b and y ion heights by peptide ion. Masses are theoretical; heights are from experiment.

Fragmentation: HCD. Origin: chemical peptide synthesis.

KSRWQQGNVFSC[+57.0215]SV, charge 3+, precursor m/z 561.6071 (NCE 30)
118.086   37 y1
205.118   58 y2
365.149   7 y3
493.252   19 b8^2
542.786   100 b9^2
616.320   45 b10^2
659.836   37 b11^2
739.852   15 b12^2
783.368   15 b13^2
814.432   6 b6
1084.565   4 b9
1231.633   2 b10

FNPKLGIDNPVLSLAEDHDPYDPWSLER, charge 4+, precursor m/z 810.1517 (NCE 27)
175.119   11 y1
262.119   74 b2
304.162   3 y2
345.682   1 y5^2
359.171   1 b3
394.208   48 y6^2
417.246   6 y3
443.245   2 b8^2
451.722   7 y7^2
487.266   2 b4
500.267   35 b9^2
504.278   20 y4
548.793   46 b10^2
581.780   3 y9^2
598.327   24 b11^2
600.350   7 b5
639.293   1 y10^2
654.869   6 b12^2
657.372   3 b6
681.653   1 y17^3
690.357   14 y5
698.385   5 b13^2
707.823   6 y11^2
747.027   17 y19^3
765.336   6 y12^2
770.456   4 b7
779.390   1 b21^3
787.410   85 y6
790.446   4 b15^2
829.858   8 y13^2
865.376   32 y14^2
885.483   10 b8
902.437   10 y7
921.918   15 y15^2
965.434   62 y16^2
992.829   20 y26^3
999.526   61 b9
1021.976   100 y17^2
1038.523   4 b19^2
1065.500   3 y8
1071.510   10 y18^2
1120.037   12 y19^2
1162.553   28 y9
1168.582   1 b21^2
1195.647   4 b11
1226.095   6 b22^2
1277.580   6 y10
1376.167   1 y24^2
1414.639   2 y11

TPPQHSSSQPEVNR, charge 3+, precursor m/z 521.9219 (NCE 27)
199.108   21 b2
307.666   43 y5^2
388.230   15 y3
475.720   20 b9^2
614.326   100 y5
683.329   68 y12^2
731.855   11 y13^2
742.384   7 y6
950.433   11 b9

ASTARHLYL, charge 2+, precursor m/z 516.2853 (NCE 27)
132.102   3 y1
159.076   6 b2
260.124   1 b3
295.165   49 y2
312.664   10 b6^2
331.161   1 b4
369.206   77 b7^2
386.727   1 y6^2
408.249   2 y3
437.251   30 y7^2
450.738   100 b8^2
480.767   17 y8^2
487.262   6 b5
545.308   3 y4
624.321   32 b6
701.409   4 y5
737.405   50 b7
772.446   6 y6
873.494   10 y7
900.469   4 b8
960.526   2 y8